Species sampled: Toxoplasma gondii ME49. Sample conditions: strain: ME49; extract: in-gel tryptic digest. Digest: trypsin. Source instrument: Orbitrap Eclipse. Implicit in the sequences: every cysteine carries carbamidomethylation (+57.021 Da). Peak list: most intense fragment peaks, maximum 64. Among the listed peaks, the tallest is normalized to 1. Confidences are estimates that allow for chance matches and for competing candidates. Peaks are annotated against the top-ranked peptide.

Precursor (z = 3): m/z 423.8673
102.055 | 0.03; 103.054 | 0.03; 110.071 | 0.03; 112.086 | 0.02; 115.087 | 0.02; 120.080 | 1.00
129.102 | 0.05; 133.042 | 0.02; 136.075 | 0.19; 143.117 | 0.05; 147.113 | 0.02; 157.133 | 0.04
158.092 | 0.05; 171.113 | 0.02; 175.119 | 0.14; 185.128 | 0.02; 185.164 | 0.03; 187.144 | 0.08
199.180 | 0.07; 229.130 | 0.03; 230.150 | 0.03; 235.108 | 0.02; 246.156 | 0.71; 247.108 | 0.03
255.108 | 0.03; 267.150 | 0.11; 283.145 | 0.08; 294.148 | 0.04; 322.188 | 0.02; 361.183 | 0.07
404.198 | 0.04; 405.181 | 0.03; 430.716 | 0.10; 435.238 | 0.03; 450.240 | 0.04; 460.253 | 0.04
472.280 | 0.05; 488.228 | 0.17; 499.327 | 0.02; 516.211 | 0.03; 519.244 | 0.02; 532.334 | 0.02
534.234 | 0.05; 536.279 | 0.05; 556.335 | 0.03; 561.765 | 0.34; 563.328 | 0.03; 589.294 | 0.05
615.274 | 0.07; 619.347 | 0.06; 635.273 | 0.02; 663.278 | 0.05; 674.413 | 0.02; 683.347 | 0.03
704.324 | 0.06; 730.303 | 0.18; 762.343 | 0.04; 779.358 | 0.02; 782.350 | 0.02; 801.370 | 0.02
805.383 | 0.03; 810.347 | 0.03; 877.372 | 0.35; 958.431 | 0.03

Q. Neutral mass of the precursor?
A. Using (m/z − 1.00728) × 3, the mass is 1268.580 Da.

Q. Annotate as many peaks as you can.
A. 175.12 [y1+ +R] | 246.16 [y2+ +A] | 361.18 [y3+ +D] | 460.25 [y4+ +V] | 589.29 [y5+ +E] | 704.32 [y6+ +D] | 430.72 [y7++ +R] | 488.23 [y8++ +D] | 561.77 [y9++ +F] | 810.35 [b6+] | 158.09 [y1-NH3+] | 229.13 [y2-NH3+] | 958.43 [y8-NH3+] | 267.15 [a2+] | 782.35 [a6+] | 534.23 [FDRD internal] | 102.06 [imm. E] | 112.09 [imm. R-NH3] | 120.08 [imm. F]

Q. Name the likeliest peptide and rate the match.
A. FFDRDEVDAR, probability 0.99

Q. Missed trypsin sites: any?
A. Cleavage was missed after R4, for a total of 1.

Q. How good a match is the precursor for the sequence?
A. The expected m/z is 423.8668, making the error +1.2 ppm.

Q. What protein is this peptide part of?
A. KOW motif domain-containing protein (TGME49_233000, S8GAM4), residues 403 to 412.

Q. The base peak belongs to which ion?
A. The ion imm. F accounts for m/z 120.080: the immonium ion of phenylalanine.